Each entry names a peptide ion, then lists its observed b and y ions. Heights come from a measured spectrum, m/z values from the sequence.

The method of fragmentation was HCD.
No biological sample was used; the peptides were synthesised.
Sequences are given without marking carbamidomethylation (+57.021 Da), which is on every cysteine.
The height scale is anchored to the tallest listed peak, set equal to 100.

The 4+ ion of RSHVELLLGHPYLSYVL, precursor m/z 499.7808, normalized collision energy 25
132.102	89 [y1]
231.170	7 [y2]
305.159	6 [b5^2]
361.701	6 [b6^2]
418.243	7 [b7^2]
468.258	5 [b12^3]
474.785	5 [b8^2]
480.268	5 [b4]
481.266	5 [y4]
505.953	11 [b13^3]
534.963	21 [b14^3]
571.825	10 [b10^2]
609.310	4 [b5]
701.883	17 [b12^2]
722.394	4 [b6]
758.425	37 [b13^2]
758.924	55 [y13^2]
801.941	100 [b14^2]
835.478	6 [b7]
883.473	42 [b15^2]
1005.584	5 [b9]
1142.643	13 [b10]

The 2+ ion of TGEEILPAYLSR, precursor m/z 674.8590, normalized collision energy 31
159.076	10 [b2]
175.119	2 [y1]
262.151	2 [y2]
288.119	13 [b3]
353.698	3 [y6^2]
375.235	2 [y3]
410.240	1 [y7^2]
417.162	20 [b4]
530.246	12 [b5]
538.298	2 [y4]
609.336	3 [y5]
643.330	3 [b6]
706.388	100 [y6]
819.472	44 [y7]
932.556	19 [y8]
1061.599	13 [y9]
1190.642	1 [y10]
1247.663	1 [y11]

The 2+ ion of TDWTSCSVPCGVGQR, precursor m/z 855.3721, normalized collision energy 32
175.119	5 [y1]
217.082	3 [b2]
360.199	11 [y3]
403.161	7 [b3]
504.209	5 [b4]
516.289	4 [y5]
591.241	2 [b5]
676.320	3 [y6]
773.372	100 [y7]
872.441	9 [y8]
959.473	17 [y9]
1119.503	15 [y10]
1206.535	24 [y11]
1307.583	13 [y12]

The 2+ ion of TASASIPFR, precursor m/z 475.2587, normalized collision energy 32
173.092	57 [b2]
175.119	16 [y1]
260.124	9 [b3]
322.187	3 [y2]
418.193	2 [b5]
419.240	56 [y3]
532.324	15 [y4]
619.356	49 [y5]
690.393	24 [y6]
777.425	100 [y7]
848.462	6 [y8]

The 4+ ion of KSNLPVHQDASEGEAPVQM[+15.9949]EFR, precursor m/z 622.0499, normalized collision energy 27
175.119	4 [y1]
299.636	1 [y4^2]
322.187	9 [y2]
363.666	5 [y5^2]
413.200	1 [y6^2]
443.261	5 [b4]
451.230	6 [y3]
452.754	1 [b8^2]
455.225	3 [b13^3]
461.726	100 [y7^2]
497.245	13 [y8^2]
498.239	4 [b14^3]
510.267	2 [b9^2]
521.918	4 [b15^3]
545.786	6 [b10^2]
554.269	1 [b16^3]
589.302	9 [b11^2]
598.265	17 [y4]
639.382	4 [b6]
653.823	19 [b12^2]
678.990	1 [b19^3]
682.334	36 [b13^2]
698.314	1 [y12^2]
726.324	47 [y5]
746.855	91 [b14^2]
776.441	4 [b7]
782.374	99 [b15^2]
791.346	1 [y14^2]
825.392	15 [y6]
830.900	2 [b16^2]
880.434	4 [b17^2]
904.500	1 [b8]
922.445	42 [y7]
944.463	1 [b18^2]
993.482	2 [y8]
1019.527	1 [b9]
1090.564	2 [b10]
1177.596	1 [b11]

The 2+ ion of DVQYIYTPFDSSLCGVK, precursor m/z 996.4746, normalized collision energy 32
147.113	1 [y1]
215.103	28 [b2]
303.203	6 [y3]
343.161	100 [b3]
463.233	22 [y4]
506.225	47 [b4]
576.317	7 [y5]
619.309	11 [b5]
663.349	7 [y6]
750.381	17 [y7]
782.372	3 [b6]
865.408	10 [y8]
1012.477	4 [y9]
1109.530	67 [y10]
1210.577	33 [y11]
1373.641	41 [y12]
1486.725	14 [y13]
1649.788	5 [y14]

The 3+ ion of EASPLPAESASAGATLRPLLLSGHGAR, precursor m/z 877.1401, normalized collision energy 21
175.119	1 [y1]
201.087	3 [b2]
288.119	7 [b3]
385.172	2 [b4]
498.256	17 [b5]
588.852	1 [y11^2]
595.309	1 [b6]
666.346	1 [b7]
695.917	2 [y13^2]
759.947	3 [y15^2]
805.413	2 [b17^2]
810.458	27 [y8]
838.981	4 [y17^2]
874.500	3 [y18^2]
882.420	1 [b9]
918.016	9 [y19^2]
953.457	1 [b10]
982.537	7 [y20^2]
1018.056	4 [y21^2]
1020.595	1 [y10]
1040.490	1 [b11]
1066.582	95 [y22^2]
1067.081	100 [b22^2]
1123.124	3 [y23^2]
1171.651	16 [y24^2]
1215.167	3 [y25^2]